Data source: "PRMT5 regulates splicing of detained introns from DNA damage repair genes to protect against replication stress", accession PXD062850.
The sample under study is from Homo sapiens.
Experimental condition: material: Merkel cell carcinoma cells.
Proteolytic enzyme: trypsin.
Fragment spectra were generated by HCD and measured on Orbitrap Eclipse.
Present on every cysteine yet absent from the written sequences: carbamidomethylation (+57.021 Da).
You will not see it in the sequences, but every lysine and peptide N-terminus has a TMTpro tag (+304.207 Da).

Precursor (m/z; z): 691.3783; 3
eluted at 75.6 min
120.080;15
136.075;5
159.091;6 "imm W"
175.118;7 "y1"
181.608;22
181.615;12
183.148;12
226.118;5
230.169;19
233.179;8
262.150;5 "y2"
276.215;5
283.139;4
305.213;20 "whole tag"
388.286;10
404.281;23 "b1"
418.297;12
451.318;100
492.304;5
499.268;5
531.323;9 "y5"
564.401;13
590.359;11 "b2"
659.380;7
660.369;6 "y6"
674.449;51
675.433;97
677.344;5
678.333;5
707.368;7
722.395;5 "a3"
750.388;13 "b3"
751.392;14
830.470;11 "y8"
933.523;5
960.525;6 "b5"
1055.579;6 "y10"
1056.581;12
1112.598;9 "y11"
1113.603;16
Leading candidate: VWCPLGPQGLEGLVSR, probability 99%
Chemical formula: C87[13C]7H151N23[15N]2O25S | Theoretical neutral mass: 2071.1209 Da | Precursor error: -3.8 ppm | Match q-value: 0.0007 | Precursor neutral mass: 2071.113 Da